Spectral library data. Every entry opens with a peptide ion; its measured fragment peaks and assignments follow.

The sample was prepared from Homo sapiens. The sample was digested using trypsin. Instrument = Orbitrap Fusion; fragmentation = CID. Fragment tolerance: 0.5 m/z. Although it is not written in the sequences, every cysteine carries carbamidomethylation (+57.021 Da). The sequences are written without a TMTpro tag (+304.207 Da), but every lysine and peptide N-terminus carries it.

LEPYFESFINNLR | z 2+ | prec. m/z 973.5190
1) 418.30, 22 = b(1)
2) 451.43, 7
3) 547.34, 43 = b(2)
4) 548.40, 8 = b(2) iso1
5) 720.52, 7
6) 807.44, 8 = b(4)
7) 863.41, 13 = y(7)
8) 864.39, 10
9) 897.44, 7
10) 906.34, 6
11) 920.83, 6
12) 921.78, 6
13) 922.99, 6
14) 932.94, 7
15) 944.78, 8
16) 951.38, 6
17) 954.50, 6 = b(5)
18) 956.82, 8
19) 964.26, 12 = prec-H2O++
20) 965.21, 20 = prec-NH3++
21) 992.42, 7 = y(8)
22) 1083.53, 13 = b(6)
23) 1129.85, 7
24) 1139.59, 13 = y(9)
25) 1140.86, 7
26) 1317.66, 6 = b(8)
27) 1382.49, 7
28) 1399.70, 100 = y(11)
29) 1400.67, 41 = y(11) iso1
30) 1430.77, 8 = b(9)
31) 1528.71, 33 = y(12)
32) 1529.69, 15 = y(12) iso1
33) 1716.86, 7
34) 1786.83, 10
35) 1787.83, 8
36) 1788.86, 12
37) 1789.83, 18
38) 1790.87, 32
39) 1791.89, 27
40) 1792.85, 8
Certainty: confident

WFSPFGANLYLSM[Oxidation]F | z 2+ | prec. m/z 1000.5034
1) 663.05, 48
2) 744.44, 100
3) 789.73, 51
4) 800.98, 43
5) 903.36, 70 = y(7)
6) 908.95, 41
7) 921.46, 45
8) 922.93, 48
9) 924.49, 49
10) 926.82, 41
11) 932.90, 42
12) 951.68, 52 = b(5)-H2O
13) 962.82, 63
14) 968.73, 72
15) 969.77, 51
16) 971.85, 50
17) 974.57, 43 = y(8)
18) 978.14, 80
19) 981.09, 46
20) 982.67, 72
21) 984.32, 58
22) 986.20, 54
23) 987.54, 52
24) 988.51, 66
25) 989.44, 49
26) 991.43, 43 = prec-H2O++
27) 1056.31, 46
28) 1064.43, 57
29) 1066.24, 50
30) 1092.41, 48
31) 1097.68, 79 = b(7)
32) 1099.68, 57
33) 1104.06, 67
34) 1118.76, 44
35) 1132.73, 51
36) 1190.21, 50
37) 1275.48, 72 = y(11)
38) 1324.83, 44 = b(9)
39) 1487.86, 80 = b(10)
40) 1600.95, 56 = b(11)
Certainty: confident